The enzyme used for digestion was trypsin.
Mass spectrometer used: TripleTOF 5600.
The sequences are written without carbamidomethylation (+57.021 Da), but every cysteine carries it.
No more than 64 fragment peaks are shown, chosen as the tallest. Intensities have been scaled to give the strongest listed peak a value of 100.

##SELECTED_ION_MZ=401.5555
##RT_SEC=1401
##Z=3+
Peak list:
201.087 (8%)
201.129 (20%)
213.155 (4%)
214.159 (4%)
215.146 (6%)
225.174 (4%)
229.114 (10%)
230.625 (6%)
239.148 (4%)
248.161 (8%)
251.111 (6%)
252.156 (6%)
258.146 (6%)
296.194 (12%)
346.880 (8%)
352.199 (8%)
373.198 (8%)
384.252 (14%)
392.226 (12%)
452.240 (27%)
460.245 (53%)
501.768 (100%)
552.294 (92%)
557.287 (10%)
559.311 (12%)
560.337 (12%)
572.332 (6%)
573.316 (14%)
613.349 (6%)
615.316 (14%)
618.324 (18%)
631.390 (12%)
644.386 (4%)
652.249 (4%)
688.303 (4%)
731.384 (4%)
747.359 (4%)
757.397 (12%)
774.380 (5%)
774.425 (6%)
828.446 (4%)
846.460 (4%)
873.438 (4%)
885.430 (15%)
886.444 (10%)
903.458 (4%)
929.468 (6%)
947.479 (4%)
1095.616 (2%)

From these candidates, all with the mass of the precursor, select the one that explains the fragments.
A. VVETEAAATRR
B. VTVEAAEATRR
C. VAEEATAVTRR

Select B (VTVEAAEATRR).

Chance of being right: 0.99
Explained peaks: 201.09 int. EA, 252.16 y4^2, 352.20 y6^2, 452.24 y8^2, 501.77 y9^2, 552.29 y10^2, 615.32 y5-17, 757.40 y7-17, 774.43 y7, 886.44 y8-17, 903.46 y8